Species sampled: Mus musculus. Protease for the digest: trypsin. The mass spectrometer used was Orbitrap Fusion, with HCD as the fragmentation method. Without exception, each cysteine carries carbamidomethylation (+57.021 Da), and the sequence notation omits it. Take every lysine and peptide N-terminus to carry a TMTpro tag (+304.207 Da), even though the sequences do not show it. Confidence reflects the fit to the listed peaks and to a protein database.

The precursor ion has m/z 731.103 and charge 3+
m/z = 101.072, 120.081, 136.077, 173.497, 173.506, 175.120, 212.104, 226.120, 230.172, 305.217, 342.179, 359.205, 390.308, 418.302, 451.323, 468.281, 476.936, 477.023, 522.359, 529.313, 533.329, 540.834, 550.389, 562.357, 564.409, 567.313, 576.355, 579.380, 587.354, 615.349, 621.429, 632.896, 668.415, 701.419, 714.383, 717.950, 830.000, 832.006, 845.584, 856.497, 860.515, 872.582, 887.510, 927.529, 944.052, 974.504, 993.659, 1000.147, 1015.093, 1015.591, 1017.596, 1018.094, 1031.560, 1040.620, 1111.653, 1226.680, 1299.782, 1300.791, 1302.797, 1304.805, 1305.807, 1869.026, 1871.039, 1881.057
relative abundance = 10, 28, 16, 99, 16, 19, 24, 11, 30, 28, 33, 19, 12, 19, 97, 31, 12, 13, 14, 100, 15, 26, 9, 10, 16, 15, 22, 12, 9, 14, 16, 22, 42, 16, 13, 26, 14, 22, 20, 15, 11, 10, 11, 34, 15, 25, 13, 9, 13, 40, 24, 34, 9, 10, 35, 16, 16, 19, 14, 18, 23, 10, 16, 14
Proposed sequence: LDKDAIAVLDGIPSR
Match probability: 99%
Modifications: only the fixed ones
Elemental formula: C85[13C]14H169N21[15N]4O29
Monoisotopic mass: 2190.2869 Da
Explained intensity: 39%
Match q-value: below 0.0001
Protein: Anaphase-promoting complex subunit 7 (Anapc7, Q9WVM3)
Taxon: Mus musculus
Annotation: y_1 +R (175.12) | y_3 +PS (359.21) | y_5 +GI (529.31) | y_8 +VLD (856.50) | y_9 +A (927.53) | y_10 +I (1040.62) | y_11 +A (1111.65) | y_12 +D (1226.68) | y_13++ +K (830.00) | y_14++ +D (887.51) | b_1 +L (418.30) | b_2 +D (533.33) | b_4++ +KD (540.83) | b_5++ +A (576.36) | b_6++ +I (632.90) | b_7++ +A (668.42) | b_8++ +V (717.95) | b_10++ +LD (832.01) | b_11++ +G (860.52) | y_3-NH3 (342.18) | a_1 (390.31) | tag ion (305.22)